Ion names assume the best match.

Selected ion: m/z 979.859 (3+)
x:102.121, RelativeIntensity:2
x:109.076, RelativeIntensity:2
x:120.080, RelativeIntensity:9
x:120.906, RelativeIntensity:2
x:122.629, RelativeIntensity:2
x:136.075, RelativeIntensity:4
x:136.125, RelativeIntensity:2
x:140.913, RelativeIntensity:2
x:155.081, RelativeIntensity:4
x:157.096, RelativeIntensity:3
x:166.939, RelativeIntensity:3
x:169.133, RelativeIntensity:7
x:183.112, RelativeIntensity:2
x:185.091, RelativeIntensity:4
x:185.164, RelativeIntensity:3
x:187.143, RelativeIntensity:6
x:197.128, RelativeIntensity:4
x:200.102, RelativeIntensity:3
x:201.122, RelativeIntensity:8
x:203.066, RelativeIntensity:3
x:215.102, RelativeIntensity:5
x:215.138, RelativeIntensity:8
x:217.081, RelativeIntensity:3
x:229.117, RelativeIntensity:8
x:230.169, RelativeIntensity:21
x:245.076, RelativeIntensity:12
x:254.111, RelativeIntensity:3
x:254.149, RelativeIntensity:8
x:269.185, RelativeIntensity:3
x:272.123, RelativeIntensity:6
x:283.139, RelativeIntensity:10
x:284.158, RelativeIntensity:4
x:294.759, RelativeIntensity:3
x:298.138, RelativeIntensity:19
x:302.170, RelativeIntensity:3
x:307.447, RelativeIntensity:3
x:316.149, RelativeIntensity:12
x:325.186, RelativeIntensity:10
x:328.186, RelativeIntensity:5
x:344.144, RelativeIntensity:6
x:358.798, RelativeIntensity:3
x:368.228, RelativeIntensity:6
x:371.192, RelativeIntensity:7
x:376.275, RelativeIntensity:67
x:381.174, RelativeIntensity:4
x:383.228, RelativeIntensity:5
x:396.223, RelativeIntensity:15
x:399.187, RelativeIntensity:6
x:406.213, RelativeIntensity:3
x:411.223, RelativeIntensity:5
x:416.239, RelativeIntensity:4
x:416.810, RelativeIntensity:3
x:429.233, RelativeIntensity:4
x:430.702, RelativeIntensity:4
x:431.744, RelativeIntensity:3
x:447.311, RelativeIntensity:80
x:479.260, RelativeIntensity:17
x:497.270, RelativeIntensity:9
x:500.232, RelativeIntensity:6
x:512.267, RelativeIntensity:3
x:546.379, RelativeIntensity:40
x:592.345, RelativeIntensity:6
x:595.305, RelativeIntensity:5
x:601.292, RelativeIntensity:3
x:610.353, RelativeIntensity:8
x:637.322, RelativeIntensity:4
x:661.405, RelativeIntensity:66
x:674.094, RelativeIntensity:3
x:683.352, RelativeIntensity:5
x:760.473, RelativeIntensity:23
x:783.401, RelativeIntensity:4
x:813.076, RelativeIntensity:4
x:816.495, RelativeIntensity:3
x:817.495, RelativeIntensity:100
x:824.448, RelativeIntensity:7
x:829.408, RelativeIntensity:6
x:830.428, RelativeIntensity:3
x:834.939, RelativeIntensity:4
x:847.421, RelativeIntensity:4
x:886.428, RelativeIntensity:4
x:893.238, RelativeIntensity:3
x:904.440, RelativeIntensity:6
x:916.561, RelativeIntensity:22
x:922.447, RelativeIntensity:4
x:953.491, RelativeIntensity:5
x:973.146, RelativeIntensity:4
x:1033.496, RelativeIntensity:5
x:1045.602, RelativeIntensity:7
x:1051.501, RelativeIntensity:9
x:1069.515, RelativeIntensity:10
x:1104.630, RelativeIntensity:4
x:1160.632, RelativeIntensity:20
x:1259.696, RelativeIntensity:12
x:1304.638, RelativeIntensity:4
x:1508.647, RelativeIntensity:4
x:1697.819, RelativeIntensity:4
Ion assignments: y1 +K(tmt) = 376.275, y2 +A = 447.311, y3 +V = 546.379, y4 +D = 661.405, y5 +V = 760.473, y6 +G = 817.495, y7 +V = 916.561, y8 +E = 1045.602, y9 +D = 1160.632, y10 +V = 1259.696, b2 +LD = 229.117, b3 +S = 316.149, b4 +L = 429.233, b9 = 922.447, b10 +F = 1069.515, b3-H2O = 298.138, b4-H2O = 411.223, b5-H2O = 512.267, b8-H2O = 847.421, b9-H2O = 904.440, b10-H2O = 1051.501, b13-H2O = 1304.638, a2 = 201.122, int(VG) = 157.096, int(PV-CO) = 169.133, int(LT-CO) = 187.143, int(PV) = 197.128, int(GAA) = 200.102, int(DS) = 203.066, int(VD) = 215.102, int(LT) = 215.138, int(DE-CO) = 217.081, int(DE) = 245.076, int(PVG) = 254.149, int(GVD) = 272.123, int(SLT-H2O) = 284.158, int(SLT) = 302.170, int(PVGA) = 325.186, int(LVD) = 328.186, int(VDE) = 344.144, int(VGVD) = 371.192, int(PVGAA) = 396.223, int(PVGAAT) = 497.270, F immonium = 120.080, intact tag = 230.169
Candidate: LDSLTTSFGFPVGAATLVDEVGVDVAK(tmt)
Est. probability: 99%
Chemical formula: C130[13C]4H214N29[15N]O43 | Matched intensity: 76% | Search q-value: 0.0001 | Protein: enoyl-CoA hydratase (HADHA, A0ABI7XMS2) | Protein's organism: Felis catus | Observed mass: 2936.555 Da

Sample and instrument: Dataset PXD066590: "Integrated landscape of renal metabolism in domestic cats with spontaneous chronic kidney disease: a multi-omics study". Sample from Felis catus. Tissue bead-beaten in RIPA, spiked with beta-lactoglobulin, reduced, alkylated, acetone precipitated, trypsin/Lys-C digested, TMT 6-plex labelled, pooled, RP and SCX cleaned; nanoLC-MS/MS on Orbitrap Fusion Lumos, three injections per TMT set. Sample conditions: material: kidney cortex. Digest: trypsin. Source instrument: Orbitrap Fusion Lumos.